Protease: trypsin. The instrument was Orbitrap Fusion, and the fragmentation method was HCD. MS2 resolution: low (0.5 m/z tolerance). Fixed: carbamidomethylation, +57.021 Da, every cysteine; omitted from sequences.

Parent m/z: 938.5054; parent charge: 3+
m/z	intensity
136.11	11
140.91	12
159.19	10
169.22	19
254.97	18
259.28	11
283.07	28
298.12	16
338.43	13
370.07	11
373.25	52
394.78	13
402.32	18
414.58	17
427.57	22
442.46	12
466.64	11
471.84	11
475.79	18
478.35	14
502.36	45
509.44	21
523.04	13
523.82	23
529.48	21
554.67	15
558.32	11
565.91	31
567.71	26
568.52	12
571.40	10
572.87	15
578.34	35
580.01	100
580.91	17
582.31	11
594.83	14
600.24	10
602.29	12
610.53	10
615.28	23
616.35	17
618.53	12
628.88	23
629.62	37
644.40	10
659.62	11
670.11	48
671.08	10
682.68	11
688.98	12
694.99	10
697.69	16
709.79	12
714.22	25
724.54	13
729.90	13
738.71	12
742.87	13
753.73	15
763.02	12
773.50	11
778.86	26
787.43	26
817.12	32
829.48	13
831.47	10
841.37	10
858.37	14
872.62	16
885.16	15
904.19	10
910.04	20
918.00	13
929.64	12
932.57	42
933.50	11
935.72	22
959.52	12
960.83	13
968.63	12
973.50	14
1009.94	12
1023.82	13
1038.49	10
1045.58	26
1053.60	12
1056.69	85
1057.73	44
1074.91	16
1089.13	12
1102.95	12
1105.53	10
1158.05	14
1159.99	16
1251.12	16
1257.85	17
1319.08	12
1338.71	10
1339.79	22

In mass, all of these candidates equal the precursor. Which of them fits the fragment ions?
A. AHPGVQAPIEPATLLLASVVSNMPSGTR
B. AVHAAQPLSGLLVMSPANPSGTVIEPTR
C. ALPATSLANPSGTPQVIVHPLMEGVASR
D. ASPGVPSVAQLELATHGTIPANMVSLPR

It's B: AVHAAQPLSGLLVMSPANPSGTVIEPTR. In terms of matched b and y ions, the counts are 6 for A, 24 for B, 4 for C and 11 for D.

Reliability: very high, 99%
Assigned peaks: b7++ at 338.43, y3 at 373.25, b8++ at 394.78, y4 at 502.36, b6 at 578.34, b12++ at 580.01, y5 at 615.28, b13++ at 629.62, y13++ at 670.11, b14++ at 694.99, b15++ at 738.71, y8 at 872.62, y17++ at 885.16, y9 at 959.52, b11 at 1045.58, y10 at 1056.69, y10 iso1 at 1057.73, b13 at 1257.85, y13 at 1338.71